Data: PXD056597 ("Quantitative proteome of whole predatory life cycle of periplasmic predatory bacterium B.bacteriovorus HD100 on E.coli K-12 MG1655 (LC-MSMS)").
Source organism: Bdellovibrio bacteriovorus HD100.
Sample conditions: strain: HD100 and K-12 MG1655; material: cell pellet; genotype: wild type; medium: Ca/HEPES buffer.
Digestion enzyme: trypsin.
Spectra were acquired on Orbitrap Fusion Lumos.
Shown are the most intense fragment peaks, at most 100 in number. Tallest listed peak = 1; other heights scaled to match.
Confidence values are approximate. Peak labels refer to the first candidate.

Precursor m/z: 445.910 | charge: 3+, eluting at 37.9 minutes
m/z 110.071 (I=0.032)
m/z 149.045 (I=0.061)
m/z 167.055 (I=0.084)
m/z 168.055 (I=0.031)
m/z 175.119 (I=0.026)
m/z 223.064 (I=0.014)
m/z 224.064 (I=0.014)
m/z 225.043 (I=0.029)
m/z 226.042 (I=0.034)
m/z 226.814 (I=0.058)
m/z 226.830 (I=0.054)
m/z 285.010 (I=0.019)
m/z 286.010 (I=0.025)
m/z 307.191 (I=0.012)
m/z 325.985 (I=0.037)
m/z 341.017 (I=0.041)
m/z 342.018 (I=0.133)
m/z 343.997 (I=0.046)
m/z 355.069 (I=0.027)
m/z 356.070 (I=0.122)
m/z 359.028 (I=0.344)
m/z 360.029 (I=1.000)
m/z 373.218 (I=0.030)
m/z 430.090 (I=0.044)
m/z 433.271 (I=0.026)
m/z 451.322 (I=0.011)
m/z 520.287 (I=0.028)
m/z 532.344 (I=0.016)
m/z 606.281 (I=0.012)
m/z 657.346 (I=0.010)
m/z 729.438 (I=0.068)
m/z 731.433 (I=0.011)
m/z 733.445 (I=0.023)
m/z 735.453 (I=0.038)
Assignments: immonium H 110.07, y_1 175.12, y_3 373.22, y_4 520.29, y_5 657.35
Likeliest peptide: [TMTpro]-VM[Oxidation]QHFPTR
Conf.: fairly confident
Monoisotopic mass: 1334.7090 Da
Intensity explained: 5%
Bond coverage: 4 of 7
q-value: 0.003
Order not fixed by the main ion series: V1-Q3, P6-T7